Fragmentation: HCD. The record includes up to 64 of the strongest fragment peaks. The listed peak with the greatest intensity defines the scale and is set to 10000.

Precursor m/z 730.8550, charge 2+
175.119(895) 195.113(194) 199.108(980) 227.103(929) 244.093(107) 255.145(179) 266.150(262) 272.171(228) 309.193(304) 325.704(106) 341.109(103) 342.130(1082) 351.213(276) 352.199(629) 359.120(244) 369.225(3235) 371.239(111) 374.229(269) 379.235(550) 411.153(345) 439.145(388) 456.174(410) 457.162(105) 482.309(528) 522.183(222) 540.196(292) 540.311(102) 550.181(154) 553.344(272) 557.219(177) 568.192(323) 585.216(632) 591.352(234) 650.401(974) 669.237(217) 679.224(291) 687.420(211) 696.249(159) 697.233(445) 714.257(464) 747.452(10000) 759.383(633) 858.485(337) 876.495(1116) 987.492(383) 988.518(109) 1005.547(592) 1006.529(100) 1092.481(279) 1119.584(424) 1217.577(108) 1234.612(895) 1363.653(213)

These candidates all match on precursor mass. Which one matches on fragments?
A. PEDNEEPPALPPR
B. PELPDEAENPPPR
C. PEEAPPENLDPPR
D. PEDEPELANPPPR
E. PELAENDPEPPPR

The answer is PEDNEEPPALPPR, option A. b and y ions matched: 20 for A, 7 for B, 7 for C, 9 for D and 7 for E.

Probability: 0.99
Identified fragments: y1 = 175.119, int PP = 195.113, a2 = 199.108, b2 = 227.103, int NE = 244.093, y2-NH3 = 255.145, int PPA = 266.150, y2 = 272.171, y6²⁺ = 325.704, int EDN-H2O = 341.109, b3 = 342.130, y3-H2O = 351.213, y3-NH3 = 352.199, int EDN = 359.120, y3 = 369.225, y7²⁺ = 374.229, int PPAL = 379.235, b4-NH3 = 439.145, b4 = 456.174, y4 = 482.309, y5 = 553.344, a5 = 557.219, b5-NH3 = 568.192, b5 = 585.216, y6 = 650.401, b6-H2O = 696.249, b6-NH3 = 697.233, b6 = 714.257, y7 = 747.452, y8-H2O = 858.485, y8 = 876.495, y9-NH3 = 988.518, y9 = 1005.547, b10 = 1092.481, y10 = 1119.584, y11-NH3 = 1217.577, y11 = 1234.612, y12 = 1363.653